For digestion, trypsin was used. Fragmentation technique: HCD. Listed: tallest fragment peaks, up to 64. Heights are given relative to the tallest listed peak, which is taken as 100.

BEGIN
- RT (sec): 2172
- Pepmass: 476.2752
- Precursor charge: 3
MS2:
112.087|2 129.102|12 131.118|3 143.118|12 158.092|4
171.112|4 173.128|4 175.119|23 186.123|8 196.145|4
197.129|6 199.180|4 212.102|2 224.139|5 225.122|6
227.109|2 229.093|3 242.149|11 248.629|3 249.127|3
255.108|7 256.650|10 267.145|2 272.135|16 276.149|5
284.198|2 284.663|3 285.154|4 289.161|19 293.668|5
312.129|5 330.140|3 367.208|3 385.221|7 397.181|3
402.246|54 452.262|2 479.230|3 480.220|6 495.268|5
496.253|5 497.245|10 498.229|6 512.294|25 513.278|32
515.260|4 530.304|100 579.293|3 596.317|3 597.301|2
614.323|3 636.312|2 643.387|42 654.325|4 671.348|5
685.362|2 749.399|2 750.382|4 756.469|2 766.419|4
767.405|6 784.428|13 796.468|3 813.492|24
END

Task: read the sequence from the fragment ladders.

For precursor m/z 476.2752 and charge 3+: neutral mass 1425.804 Da.

y series, C-terminal end first, starting from the mass of water plus a proton (19.018):
y1 175.119: +156.101 = R
y2 289.161: +114.042 = N
y3 402.246: +113.085 = L/I
y4 530.304: +128.058 = Q
y5 643.387: +113.083 = L/I
y6 756.469: +113.082 = L/I
y7 813.492: +57.023 = G
Gap from the last y ion to MH+: 613.32 = a gap, left open

b series from the N-terminal end, starting value H+ (1.007):
b2 186.123: +185.116 = a mass that would fit G + K
b? 515.260: +329.137 = a gap, left open
b? 614.323: +99.063 = V
b? 671.348: +57.025 = G
b? 784.428: +113.080 = L/I

These steps get as far as <gap 185.116><gap 329.137>VGLLQLNR, leaving the gaps open. Any L could be I.

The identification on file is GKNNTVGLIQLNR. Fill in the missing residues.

185.116: GK, 185.116 by calculation
329.137: NNT, 329.134 by calculation
Its calculated mass is 1425.805 Da, and the precursor gives 1425.804.

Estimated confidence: good, 95%
Peak assignments:
  112.087 imm. R-17
  143.118 int. GL-28
  158.092 y1-17
  171.112 int. GL
  175.119 y1
  186.123 b2
  229.093 int. NN
  242.149 int. IQ
  249.127 b5-18^2
  272.135 y2-17
  284.198 int. GLI
  289.161 y2
  312.129 int. NNT-18
  330.140 int. NNT
  385.221 y3-17
  397.181 b4-17
  402.246 y3
  497.245 b5-18
  498.229 b5-17
  512.294 y4-18
  513.278 y4-17
  515.260 b5
  530.304 y4
  596.317 b6-18
  597.301 b6-17
  614.323 b6
  643.387 y5
  654.325 b7-17
  671.348 b7
  756.469 y6
  766.419 b8-18
  767.405 b8-17
  784.428 b8
  796.468 y7-17
  813.492 y7